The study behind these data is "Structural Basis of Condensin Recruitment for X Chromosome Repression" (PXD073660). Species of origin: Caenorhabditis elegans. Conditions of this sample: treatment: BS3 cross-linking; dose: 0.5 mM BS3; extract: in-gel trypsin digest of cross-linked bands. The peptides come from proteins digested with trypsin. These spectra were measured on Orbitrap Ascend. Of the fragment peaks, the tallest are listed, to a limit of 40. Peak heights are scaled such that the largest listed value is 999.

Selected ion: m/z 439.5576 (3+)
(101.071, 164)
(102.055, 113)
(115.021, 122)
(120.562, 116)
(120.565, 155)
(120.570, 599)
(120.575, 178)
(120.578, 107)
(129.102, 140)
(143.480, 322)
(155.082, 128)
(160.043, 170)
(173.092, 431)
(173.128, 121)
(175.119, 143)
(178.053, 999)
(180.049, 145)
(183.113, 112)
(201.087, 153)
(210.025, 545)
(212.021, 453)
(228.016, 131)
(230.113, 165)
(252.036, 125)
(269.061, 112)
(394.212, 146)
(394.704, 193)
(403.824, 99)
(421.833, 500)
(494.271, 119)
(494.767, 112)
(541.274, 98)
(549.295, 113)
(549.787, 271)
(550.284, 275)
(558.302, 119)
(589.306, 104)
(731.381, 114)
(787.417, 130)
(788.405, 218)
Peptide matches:
#1 AEQTVAQNK(+58.01)NR, 0.60
#2 something unlisted, 0.40
Explained peaks:
(101.071, 164) imm. Q
(102.055, 113) imm. E
(115.021, 122) ?
(120.562, 116) ?
(120.565, 155) ?
(120.570, 599) ?
(120.575, 178) ?
(120.578, 107) ?
(129.102, 140) ?
(143.480, 322) ?
(155.082, 128) ?
(160.043, 170) ?
(173.092, 431) a2+
(173.128, 121) ?
(175.119, 143) y1+
(178.053, 999) ?
(180.049, 145) ?
(183.113, 112) ?
(201.087, 153) b2+
(210.025, 545) ?
(212.021, 453) ?
(228.016, 131) ?
(230.113, 165) ?
(252.036, 125) ?
(269.061, 112) ?
(394.212, 146) ?
(394.704, 193) y6++
(403.824, 99) ?
(421.833, 500) ?
(494.271, 119) ?
(494.767, 112) y8++
(541.274, 98) ?
(549.295, 113) ?
(549.787, 271) y9-H2O++
(550.284, 275) y9-NH3++
(558.302, 119) ?
(589.306, 104) y4+
(731.381, 114) ?
(787.417, 130) ?
(788.405, 218) y6+